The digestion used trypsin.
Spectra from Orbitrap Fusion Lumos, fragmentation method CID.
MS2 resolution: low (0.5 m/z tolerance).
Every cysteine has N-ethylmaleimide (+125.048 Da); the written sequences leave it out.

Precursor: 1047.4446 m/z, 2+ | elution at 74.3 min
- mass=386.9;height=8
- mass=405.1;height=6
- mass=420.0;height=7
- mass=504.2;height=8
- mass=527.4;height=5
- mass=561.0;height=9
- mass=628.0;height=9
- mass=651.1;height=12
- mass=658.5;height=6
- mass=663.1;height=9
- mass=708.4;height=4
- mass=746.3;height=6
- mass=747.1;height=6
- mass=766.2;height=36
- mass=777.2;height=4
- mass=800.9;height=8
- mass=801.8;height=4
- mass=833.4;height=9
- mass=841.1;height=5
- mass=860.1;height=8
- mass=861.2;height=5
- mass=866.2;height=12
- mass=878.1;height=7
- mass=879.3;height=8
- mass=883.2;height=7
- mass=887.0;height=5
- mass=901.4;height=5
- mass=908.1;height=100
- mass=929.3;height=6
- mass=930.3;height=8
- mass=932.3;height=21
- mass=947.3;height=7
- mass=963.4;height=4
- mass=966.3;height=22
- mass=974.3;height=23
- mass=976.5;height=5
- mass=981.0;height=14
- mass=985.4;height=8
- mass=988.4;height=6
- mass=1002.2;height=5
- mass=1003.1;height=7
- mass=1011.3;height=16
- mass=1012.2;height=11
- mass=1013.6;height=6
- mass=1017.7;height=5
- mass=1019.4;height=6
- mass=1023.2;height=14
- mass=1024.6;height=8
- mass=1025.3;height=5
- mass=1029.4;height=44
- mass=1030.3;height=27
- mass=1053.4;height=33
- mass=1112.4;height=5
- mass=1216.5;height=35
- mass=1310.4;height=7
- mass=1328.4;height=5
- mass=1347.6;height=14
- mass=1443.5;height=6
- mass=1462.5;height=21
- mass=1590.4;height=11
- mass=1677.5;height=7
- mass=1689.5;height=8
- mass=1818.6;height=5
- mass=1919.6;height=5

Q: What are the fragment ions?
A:
386.9: y3-H2O
405.1: y3
527.4: y9²⁺
651.1: y5
766.2: y6
860.1: b8-H2O
878.1: b8
879.3: y7
947.3: y16²⁺
966.3: y8
1023.2: b9-H2O
1053.4: y9
1216.5: y10
1310.4: b12-H2O
1328.4: b12
1347.6: y11
1443.5: b13
1462.5: y12
1590.4: b14 or y13
1677.5: y14
1689.5: b15
1818.6: b16
1919.6: a17

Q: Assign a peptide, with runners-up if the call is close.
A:
#1 AEDTSQDMYSSIDFVEEK [99%]